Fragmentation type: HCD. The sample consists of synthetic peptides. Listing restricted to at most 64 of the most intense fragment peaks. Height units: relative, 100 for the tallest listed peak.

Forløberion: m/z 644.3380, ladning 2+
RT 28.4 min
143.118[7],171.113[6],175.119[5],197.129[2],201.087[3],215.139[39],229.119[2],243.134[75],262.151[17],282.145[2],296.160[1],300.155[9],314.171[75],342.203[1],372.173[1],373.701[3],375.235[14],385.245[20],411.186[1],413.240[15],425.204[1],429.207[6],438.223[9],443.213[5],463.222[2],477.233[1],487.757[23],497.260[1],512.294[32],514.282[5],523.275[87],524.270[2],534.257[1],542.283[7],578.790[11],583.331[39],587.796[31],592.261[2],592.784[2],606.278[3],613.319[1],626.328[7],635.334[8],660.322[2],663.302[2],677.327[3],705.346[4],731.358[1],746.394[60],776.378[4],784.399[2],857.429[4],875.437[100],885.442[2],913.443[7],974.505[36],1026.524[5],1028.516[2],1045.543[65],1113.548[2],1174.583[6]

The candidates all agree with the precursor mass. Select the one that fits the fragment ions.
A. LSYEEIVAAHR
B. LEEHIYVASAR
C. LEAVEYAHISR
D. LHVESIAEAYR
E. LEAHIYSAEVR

Chosen: C (LEAVEYAHISR).

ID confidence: 0.99
Assigned peaks: int AV-CO = 143.118, int AV = 171.113, y1 = 175.119, int EA = 201.087, a2 = 215.139, int VE = 229.119, b2 = 243.134, y2 = 262.151, int EAV-H2O = 282.145, b3-H2O = 296.160, int EAV = 300.155, b3 = 314.171, y6 2+ = 373.701, y3 = 375.235, a4 = 385.245, b4 = 413.240, y7 2+ = 438.223, int AVEY = 463.222, y8 2+ = 487.757, y4 = 512.294, y9 2+ = 523.275, b5-H2O = 524.270, b5 = 542.283, y10-H2O 2+ = 578.790, y5 = 583.331, y10 2+ = 587.796, prec-H2O 2+ = 635.334, b6 = 705.346, y6 = 746.394, b7 = 776.378, y7-H2O = 857.429, y7 = 875.437, a8 = 885.442, b8 = 913.443, y8 = 974.505, b9 = 1026.524, y9-NH3 = 1028.516, y9 = 1045.543, b10 = 1113.548, y10 = 1174.583